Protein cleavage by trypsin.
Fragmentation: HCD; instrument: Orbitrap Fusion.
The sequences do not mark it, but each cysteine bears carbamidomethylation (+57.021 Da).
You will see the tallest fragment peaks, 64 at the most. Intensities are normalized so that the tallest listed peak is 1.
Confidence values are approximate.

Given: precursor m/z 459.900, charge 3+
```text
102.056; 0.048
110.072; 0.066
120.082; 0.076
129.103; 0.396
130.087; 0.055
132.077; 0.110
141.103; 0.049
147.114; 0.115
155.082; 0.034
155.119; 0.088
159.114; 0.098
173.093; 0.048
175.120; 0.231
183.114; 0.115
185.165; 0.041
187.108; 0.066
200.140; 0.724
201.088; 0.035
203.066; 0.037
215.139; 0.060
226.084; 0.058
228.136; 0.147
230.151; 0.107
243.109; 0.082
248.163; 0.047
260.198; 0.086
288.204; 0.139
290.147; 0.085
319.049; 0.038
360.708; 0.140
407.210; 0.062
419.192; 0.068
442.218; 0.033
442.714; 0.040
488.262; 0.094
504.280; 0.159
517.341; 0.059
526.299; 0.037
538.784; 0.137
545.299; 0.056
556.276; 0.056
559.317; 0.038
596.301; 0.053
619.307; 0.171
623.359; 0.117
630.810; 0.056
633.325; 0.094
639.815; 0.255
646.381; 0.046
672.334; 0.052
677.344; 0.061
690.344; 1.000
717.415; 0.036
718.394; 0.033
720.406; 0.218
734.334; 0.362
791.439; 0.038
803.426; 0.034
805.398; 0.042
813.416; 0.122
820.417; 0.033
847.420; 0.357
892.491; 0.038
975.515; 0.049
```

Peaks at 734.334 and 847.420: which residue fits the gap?
They sit 113.086 apart, and that matches leucine or isoleucine (L/I) (residue mass 113.084).

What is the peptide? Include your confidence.
VSDTKIDSIEDR
Estimated probability: 99%
Other contenders: none

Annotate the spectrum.
mz,ion
102.06,Imm-E
159.11,a2
175.12,y1
187.11,b2
290.15,y2
419.19,y3
488.26,y8^2
538.78,y9^2
596.30,y10^2
619.31,y5
630.81,y11-H2O^2
639.82,y11^2
734.33,y6
847.42,y7
975.52,y8

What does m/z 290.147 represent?
The identity of the m/z 290.147 peak is y2: the last 2 residues (DR), charge 1+.

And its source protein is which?
FAS-associated death domain protein (FADD, Q13158), residues 121 to 132.

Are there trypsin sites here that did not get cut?
1 altogether: after K5.